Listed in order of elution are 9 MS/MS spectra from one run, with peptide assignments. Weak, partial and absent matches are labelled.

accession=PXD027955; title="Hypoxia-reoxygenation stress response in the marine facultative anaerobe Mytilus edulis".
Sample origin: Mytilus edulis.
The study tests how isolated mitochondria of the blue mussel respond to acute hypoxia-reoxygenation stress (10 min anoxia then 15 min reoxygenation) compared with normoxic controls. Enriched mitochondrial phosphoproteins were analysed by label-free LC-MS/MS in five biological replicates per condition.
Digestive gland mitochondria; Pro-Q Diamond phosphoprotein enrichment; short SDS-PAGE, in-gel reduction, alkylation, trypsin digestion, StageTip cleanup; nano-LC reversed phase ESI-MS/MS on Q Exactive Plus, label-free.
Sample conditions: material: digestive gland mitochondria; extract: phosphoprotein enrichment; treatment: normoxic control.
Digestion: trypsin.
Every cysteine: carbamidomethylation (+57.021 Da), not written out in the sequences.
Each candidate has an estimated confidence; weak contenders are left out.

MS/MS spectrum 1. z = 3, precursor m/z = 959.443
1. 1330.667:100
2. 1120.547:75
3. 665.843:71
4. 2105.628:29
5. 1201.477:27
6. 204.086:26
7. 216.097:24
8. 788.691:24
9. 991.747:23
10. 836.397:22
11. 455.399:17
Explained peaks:
* 836.397 = y7
* 1120.547 = y10 +GVQ
* 1330.667 = y12 +PI
* 665.843 = y12²⁺
* 216.097 = b2 +TN
* 1201.477 = b11
Proposed peptide: TNEDSPEKDGQQSEPIGVQETSKEDK as its M+1 isotope [weak, 60%] / anything else [weak, 40%]

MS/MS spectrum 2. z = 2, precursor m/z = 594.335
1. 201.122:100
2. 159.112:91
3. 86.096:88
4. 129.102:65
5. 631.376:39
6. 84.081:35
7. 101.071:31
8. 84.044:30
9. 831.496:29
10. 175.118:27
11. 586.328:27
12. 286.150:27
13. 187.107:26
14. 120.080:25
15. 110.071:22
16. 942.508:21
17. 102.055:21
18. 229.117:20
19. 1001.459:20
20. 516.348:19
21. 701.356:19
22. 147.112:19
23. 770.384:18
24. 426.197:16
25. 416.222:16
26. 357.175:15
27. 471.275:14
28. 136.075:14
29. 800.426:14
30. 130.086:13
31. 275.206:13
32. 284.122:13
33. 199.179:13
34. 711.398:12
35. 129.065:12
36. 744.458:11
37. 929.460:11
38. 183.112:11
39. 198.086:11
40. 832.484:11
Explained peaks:
* 147.112 = y1 +K
* 275.206 = y2 +K
* 516.348 = y5 +GAL
* 631.376 = y6 +N(+0.98)
* 744.458 = y7 +I
* 831.496 = y8 +S
* 229.117 = b2 +DI
* 357.175 = b3 +Q
* 129.102 = y1-H2O
* 130.086 = y1-NH3
* 471.275 = y9-H2O²⁺
* 426.197 = b4-H2O
* 201.122 = a2
* 129.065 = int(GA)
* 84.044 = immonium Q-NH3
* 84.081 = immonium K-NH3
* 86.096 = immonium L/I
* 101.071 = immonium Q
Proposed peptide: DIQSIN(+0.98)GALKK [very strong, 99%]

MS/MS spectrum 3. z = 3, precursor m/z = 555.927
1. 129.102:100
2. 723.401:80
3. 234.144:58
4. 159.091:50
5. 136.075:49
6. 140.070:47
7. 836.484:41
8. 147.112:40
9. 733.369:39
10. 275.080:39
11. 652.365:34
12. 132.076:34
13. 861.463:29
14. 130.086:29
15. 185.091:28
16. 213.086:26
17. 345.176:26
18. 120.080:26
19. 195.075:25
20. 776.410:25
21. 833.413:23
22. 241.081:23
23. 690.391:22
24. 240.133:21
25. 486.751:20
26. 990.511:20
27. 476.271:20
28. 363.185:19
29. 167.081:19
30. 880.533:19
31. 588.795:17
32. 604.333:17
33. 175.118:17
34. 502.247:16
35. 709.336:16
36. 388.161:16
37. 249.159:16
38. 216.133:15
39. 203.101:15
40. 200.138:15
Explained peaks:
* 147.112 = y1 +K
* 234.144 = y2 +S
* 363.185 = y3 +E
* 476.271 = y4 +L
* 604.333 = y5 +Q
* 733.369 = y6 +E
* 861.463 = y7 +K
* 990.511 = y8 +E
* 588.795 = y9²⁺ +W
* 129.102 = y1-H2O
* 130.086 = y1-NH3
* 216.133 = y2-H2O
* 345.176 = y3-H2O
* 486.751 = y8-H2O²⁺
* 213.086 = b2-H2O
* 203.101 = a2
* 159.091 = immonium W
Proposed peptide: ETEEWEKEQLESK as its M+1 isotope [very strong, 99%]

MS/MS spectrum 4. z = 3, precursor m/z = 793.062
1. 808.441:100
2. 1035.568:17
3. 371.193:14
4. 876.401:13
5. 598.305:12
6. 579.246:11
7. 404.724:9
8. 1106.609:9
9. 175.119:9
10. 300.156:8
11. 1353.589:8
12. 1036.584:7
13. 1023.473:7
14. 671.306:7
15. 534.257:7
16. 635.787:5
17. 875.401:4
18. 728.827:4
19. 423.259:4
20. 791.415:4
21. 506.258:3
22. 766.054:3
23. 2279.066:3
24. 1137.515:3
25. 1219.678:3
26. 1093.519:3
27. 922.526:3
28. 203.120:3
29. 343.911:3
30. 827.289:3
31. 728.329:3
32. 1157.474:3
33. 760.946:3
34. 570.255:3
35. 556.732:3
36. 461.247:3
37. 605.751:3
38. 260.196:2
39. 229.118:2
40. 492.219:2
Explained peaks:
* 175.119 = y1 +R
* 461.247 = y4 +QSA
* 598.305 = y5 +H
* 808.441 = y7 +PI
* 404.724 = y7²⁺
* 1035.568 = y9 +NI
* 1106.609 = y10 +A
* 1219.678 = y11 +L
* 1157.474 = b10
* 579.246 = b10²⁺
* 635.787 = b11²⁺ +L
* 671.306 = b12²⁺ +A
* 728.329 = b13²⁺ +N
* 791.415 = y7-NH3
* 827.289 = b7-NH3
* 728.827 = b13²⁺+i
Proposed peptide: DM(+15.99)SHDKNLEALANIPIHQSAR as its M+1 isotope [strong, 90%]

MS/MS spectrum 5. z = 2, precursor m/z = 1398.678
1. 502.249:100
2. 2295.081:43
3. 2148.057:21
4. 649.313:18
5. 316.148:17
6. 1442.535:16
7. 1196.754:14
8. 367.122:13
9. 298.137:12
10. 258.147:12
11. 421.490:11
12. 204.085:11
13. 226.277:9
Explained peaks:
* 502.249 = y4
* 649.313 = y5 +F
* 316.148 = b3 +VSE
* 258.147 = y2-H2O
* 298.137 = b3-H2O
Proposed peptide: VSELPIYDNPEDRYEVQVFPEEK as its M+1 isotope [weak, 60%] / anything else [weak, 40%]

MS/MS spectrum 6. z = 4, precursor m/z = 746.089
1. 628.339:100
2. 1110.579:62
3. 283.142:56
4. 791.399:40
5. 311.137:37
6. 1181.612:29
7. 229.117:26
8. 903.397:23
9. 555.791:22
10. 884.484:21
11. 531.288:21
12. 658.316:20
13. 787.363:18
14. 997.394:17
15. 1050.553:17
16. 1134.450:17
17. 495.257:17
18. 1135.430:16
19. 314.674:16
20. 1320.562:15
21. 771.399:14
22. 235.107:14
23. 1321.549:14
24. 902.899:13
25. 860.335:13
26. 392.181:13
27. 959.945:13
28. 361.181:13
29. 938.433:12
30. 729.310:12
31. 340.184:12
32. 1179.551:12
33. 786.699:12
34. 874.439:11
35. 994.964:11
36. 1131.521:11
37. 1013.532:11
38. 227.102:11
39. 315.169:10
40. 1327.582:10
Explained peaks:
* 860.335 = y6
* 997.394 = y7 +H
* 1134.450 = y8 +H
* 1320.562 = y10 +SV
* 729.310 = y11²⁺ +H
* 902.899 = y14²⁺ +SFI
* 994.964 = y16²⁺ +AI
* 1179.551 = y20²⁺
* 786.699 = y20³⁺
* 229.117 = b2 +ID
* 903.397 = y14²⁺+i
Proposed peptide: IDFSCPSGQAISFIHSVHHDYYEDR as its M+1 isotope [strong, 90%]

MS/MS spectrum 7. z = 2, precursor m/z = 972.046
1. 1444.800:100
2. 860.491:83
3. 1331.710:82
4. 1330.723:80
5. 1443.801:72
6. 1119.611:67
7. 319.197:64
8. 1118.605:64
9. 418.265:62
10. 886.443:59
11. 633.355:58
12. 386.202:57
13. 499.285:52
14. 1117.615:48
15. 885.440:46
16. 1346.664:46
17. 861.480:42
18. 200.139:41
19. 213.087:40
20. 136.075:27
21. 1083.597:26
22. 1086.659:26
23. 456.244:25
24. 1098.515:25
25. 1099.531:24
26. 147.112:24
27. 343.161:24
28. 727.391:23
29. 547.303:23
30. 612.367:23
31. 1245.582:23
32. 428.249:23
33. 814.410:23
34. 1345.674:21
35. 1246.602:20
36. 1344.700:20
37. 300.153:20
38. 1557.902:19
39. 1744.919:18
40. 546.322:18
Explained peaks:
* 147.112 = y1 +K
* 319.197 = y3 +TA
* 418.265 = y4 +V
* 546.322 = y5 +Q
* 633.355 = y6 +S
* 1086.659 = y10
* 1330.723 = y12 +DE
* 1443.801 = y13 +L
* 200.139 = b2 +AK
* 386.202 = b4 +GE
* 499.285 = b5 +I
* 612.367 = b6 +L
* 727.391 = b7 +D
* 300.153 = int(GEI)
* 428.249 = int(KGEI)
* 1444.800 = y13+i
Proposed peptide: AKGEILDEIINLSQVTAK as its M+1 isotope [very strong, 99%]

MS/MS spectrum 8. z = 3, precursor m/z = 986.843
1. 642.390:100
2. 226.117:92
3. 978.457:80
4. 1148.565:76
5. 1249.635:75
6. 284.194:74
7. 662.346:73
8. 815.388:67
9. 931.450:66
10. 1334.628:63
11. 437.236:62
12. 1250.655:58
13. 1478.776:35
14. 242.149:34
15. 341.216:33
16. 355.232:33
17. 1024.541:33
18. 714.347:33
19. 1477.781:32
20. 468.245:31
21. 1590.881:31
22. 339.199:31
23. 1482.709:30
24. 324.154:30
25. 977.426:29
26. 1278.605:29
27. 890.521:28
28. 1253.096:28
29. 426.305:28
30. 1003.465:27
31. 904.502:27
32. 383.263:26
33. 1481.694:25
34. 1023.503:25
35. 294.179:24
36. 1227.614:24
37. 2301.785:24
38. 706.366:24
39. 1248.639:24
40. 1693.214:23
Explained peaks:
* 294.179 = y2 +FK
* 714.347 = y6
* 815.388 = y7 +T
* 978.457 = y8 +Y
* 1148.565 = y10 +GL
* 1334.628 = y12 +GE
* 1481.694 = y13 +F
* 284.194 = b3 +GLL
* 383.263 = b4 +V
* 890.521 = b9
* 242.149 = int(GAL)
* 324.154 = int(PPE)
* 437.236 = int(PPEI)
* 1482.709 = y13+i
Proposed peptide: GLLVAPPEIPM(+15.99)TGALFGEGLYTSDAFFK as its M+1 isotope [strong, 90%]

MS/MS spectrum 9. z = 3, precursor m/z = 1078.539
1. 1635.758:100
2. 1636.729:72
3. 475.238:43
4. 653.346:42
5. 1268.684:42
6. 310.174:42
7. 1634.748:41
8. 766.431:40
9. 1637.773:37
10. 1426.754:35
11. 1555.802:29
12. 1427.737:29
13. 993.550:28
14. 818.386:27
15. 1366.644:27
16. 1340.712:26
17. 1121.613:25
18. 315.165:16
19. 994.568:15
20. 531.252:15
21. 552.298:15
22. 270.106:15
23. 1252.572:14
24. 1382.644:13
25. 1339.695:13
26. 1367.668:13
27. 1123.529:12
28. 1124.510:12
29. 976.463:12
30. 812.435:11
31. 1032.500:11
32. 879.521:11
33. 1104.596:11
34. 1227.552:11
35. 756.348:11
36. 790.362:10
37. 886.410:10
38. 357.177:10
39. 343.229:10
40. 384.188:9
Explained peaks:
* 475.238 = y3 +HYR
* 976.463 = y7
* 1123.529 = y8 +F
* 1252.572 = y9 +E
* 1634.748 = y13
* 357.177 = b4
* 1635.758 = y13+i
Proposed peptide: IGEGLWGVINNAGFGIPGDIEFCLLDHYR as its M+1 isotope [moderate, 70%] / IGEGLWGVINN(+0.98)AGFGIPGDIEFCLLDHYR [very weak, 10%] / IGEGLWGVIN(+0.98)NAGFGIPGDIEFCLLDHYR [very weak, 10%]